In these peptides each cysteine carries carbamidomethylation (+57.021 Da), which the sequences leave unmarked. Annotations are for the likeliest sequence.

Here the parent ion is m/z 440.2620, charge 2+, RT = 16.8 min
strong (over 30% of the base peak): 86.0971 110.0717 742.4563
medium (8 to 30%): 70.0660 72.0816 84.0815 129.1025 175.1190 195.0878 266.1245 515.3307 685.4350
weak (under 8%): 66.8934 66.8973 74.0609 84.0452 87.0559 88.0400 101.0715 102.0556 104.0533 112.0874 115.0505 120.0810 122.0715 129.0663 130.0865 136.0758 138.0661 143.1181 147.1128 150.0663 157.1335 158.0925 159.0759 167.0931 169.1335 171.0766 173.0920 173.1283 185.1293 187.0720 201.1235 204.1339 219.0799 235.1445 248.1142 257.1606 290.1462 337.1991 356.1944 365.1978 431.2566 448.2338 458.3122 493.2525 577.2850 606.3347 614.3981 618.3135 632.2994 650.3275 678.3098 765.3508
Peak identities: y1 +R = 175.1190 | y4 +ALV = 458.3122 | y5 +G = 515.3307 | y6 +V = 614.3981 | y7 +A = 685.4350 | y8 +G = 742.4563 | b2 +HG = 195.0878 | b3 +A = 266.1245 | b6 +VGA = 493.2525 | b7 +L = 606.3347 | y1-NH3 = 158.0925 | y2-NH3 = 257.1606 | b3-H2O = 248.1142 | a2 = 167.0931 | precursor-H2O^2 = 431.2566 | int GA-CO = 101.0715 | int GA = 129.0663 | int AL-CO = 157.1335 | int AL = 185.1293 | imm V = 72.0816 | imm L/I = 86.0971 | imm H = 110.0717 | imm R-NH3 = 112.0874
Ranking:
1. HGAVGALVR [0.99]
Monoisotopic mass: 878.5086 Da
Share of listed intensity explained: 72%
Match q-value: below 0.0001
Taxon: Myxococcus xanthus

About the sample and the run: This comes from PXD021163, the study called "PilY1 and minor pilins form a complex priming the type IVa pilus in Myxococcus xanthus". Sample: Myxococcus xanthus DK 1622. The sample: strain: DK1622 derivative. The proteins had been digested by trypsin. The peptides were measured on Q Exactive.